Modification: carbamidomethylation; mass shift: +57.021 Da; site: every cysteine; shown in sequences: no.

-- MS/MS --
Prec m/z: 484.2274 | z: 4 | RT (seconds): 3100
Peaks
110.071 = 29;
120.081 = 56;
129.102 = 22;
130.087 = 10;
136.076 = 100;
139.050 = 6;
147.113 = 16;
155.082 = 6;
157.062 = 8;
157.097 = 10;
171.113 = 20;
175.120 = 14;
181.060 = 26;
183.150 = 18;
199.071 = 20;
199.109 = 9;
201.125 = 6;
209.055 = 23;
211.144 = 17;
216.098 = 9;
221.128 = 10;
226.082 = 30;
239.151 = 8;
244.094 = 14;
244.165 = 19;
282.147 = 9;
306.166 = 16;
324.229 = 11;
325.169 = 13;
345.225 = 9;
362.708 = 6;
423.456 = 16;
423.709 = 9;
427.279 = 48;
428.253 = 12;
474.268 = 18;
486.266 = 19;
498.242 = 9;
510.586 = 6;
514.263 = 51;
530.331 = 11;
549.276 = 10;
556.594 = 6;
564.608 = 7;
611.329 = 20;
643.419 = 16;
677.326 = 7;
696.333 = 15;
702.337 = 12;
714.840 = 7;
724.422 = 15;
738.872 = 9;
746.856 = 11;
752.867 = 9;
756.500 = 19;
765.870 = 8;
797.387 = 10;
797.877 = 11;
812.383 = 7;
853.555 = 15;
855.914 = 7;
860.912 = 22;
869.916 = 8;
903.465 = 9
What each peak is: 175.120 = y1 +R; 345.225 = y3 +VA; 474.268 = y4 +E; 611.329 = y5 +H; 306.166 = y5^2; 724.422 = y6 +L; 362.708 = y6^2; 549.276 = y9^2 +GH[+15.9949]Y; 696.333 = y11^2 +FM[+15.9949]; 746.856 = y12^2 +T; 498.242 = y12^3; 797.387 = y13^2 +T; 423.456 = y14^4 +P; 244.094 = b2 +EN; 226.082 = b2-H2O; 216.098 = a2; 110.071 = imm(H); 120.081 = imm(F); 136.076 = imm(Y); 423.709 = y14^4 M+1
Candidate sequences:
* ENPTTFM[+15.9949]GH[+15.9949]YLHEVAR, 0.65
Neutral mass: 1932.880 Da

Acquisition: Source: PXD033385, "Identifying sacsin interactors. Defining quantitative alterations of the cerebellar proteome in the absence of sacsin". The study covers Homo sapiens and Mus musculus. Sample details: strain: C57BL/6; material: cerebellum; genotype: wild type; extract: whole tissue lysate (8 M urea); method: Orbitrap Exploris 480. Proteins were proteolysed with trypsin. Peptide fragmentation: HCD.